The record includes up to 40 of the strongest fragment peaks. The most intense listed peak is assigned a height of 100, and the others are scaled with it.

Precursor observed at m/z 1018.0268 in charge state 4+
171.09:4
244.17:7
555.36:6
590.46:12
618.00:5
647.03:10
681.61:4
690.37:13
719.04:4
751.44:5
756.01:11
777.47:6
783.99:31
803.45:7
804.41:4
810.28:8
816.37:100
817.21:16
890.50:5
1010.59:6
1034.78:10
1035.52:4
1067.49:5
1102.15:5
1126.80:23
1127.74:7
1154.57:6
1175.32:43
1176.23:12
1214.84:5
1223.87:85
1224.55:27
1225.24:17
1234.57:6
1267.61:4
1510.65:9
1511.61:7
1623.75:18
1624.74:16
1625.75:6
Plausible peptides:
1) VAAETDFSKGLDFEIPPPSPPLNLHELSGPAEGTPLTPK (strong)
Formula: C185H286N44O59
Calculated monoisotopic mass: 4068.0732 Da
Error: +1.2 ppm
Cleavages seen: 14 of 38
Precursor neutral mass: 4068.078 Da
Stretches of unproven order: V1-A2, A3-D12, F13-E14, P20-E26, P30-T34, P35-T37, P38-K39
Ion assignments:
y2	244.17
y5	555.36
y10	1010.59
y11	1067.49
y12	1154.57
y13	1267.61
y20^2+	1034.78
y20^3+	690.37
y21^3+	719.04
y22^2+	1126.80
y22^3+	751.44
y23^2+	1175.32
y23^3+	783.99
y24^2+	1223.87
y24^3+	816.37
b2	171.09
b12	1234.57
b12^2+	618.00
b14	1510.65
b14^2+	756.01
b15	1623.75
y24-H2O^2+	1214.84
b14 isotope	1511.61

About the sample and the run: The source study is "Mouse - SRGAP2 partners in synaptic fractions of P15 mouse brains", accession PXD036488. Source species: Mus musculus. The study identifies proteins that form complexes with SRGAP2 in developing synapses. enzyme=trypsin. Fragment spectra were generated by HCD and measured on Orbitrap Fusion. Fragments were measured at unit resolution, so match them within 0.5 m/z.